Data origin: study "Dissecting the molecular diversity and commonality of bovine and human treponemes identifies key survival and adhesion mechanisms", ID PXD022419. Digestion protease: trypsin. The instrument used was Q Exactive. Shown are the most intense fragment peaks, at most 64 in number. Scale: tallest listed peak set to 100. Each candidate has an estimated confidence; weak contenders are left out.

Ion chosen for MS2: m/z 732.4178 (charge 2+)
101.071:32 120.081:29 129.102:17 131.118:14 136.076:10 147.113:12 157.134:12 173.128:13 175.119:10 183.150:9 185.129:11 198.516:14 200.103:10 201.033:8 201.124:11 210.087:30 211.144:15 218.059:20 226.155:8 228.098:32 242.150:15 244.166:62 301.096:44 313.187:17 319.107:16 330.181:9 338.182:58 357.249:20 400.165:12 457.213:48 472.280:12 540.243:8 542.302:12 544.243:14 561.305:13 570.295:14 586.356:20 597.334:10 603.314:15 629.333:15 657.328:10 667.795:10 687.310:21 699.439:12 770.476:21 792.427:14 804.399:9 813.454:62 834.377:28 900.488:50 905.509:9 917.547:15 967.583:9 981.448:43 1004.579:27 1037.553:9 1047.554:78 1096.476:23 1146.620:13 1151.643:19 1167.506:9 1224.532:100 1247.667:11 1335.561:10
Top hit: LAQFSFAIGTALPK, probability 0.99
Mods: none
Explained intensity: 25%
Bond coverage: 10 of 13
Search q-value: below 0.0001
Measured neutral mass: 1462.821 Da
Residues the ladder does not order: L1-A2, G9-A11
Fragment matches:
101.071  imm Q
120.081  imm F
129.102  y1-18
147.113  y1
157.134  a2
185.129  b2
226.155  y2-18
244.166  y2
313.187  b3
357.249  y3
586.356  y6
699.439  y7
770.476  y8
917.547  y9
1004.579  y10
1151.643  y11
Probable co-eluting peptide: IQGADFFFSDYR, 2+, precursor 733.34. Ions: y1 175.119, b2 242.150, y2 338.182, y4 540.243, y5 687.310, y6 834.377, y7 981.448, y8 1096.476, y9 1167.506, y10 1224.532